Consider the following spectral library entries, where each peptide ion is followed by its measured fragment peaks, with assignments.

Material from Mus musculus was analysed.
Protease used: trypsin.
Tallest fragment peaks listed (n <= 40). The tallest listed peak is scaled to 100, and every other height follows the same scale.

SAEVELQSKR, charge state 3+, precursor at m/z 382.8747
652.297   100
129.102   67
360.198   53
131.081   52 [a2]
157.133   52
473.283   45
232.141   43
136.076   42
175.119   40 [y1]
565.263   39
120.081   36
201.123   34
173.128   33
159.076   32 [b2]
147.113   32
247.108   30
651.317   29
504.254   29
278.153   29
746.438   25
110.072   23
760.435   22 [y6]
130.087   22
183.113   20
631.390   20 [y5]
102.055   19 [imm(E)]
265.118   19
343.171   19
538.224   18
216.097   17
518.300   16 [y4]
233.164   15
101.071   13 [imm(Q)]
104.053   13
582.266   13
199.181   13
105.066   12
157.096   12
494.228   12
435.202   12
Assignment confidence: high, 99%

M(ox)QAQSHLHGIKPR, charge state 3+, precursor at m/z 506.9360
474.728   100
110.071   38 [imm(H)]
129.102   21
622.355   18 [y11^2]
466.214   14 [b8-H2O^2]
570.370   13 [y5]
707.435   12 [y6]
677.870   11 [y12-NH3^2]
175.119   10 [y1]
165.069   10
147.113   9
354.220   8 [y6^2]
130.086   8
875.411   7
522.805   7 [y9^2]
614.796   7
498.219   7
691.376   6
578.319   6 [y10-NH3^2]
497.736   6
101.071   6 [imm(Q)]
479.928   6
235.118   6
820.518   5 [y7]
485.604   5 [precursor-CH4SO^3]
159.076   5
272.172   5 [y2]
136.075   5
102.055   5
187.071   4
586.834   4 [y10^2]
437.717   4
141.066   4
495.257   4
347.140   4 [b3]
792.353   4
129.066   4
566.275   4
420.994   3
774.332   3
Assignment confidence: high, 99%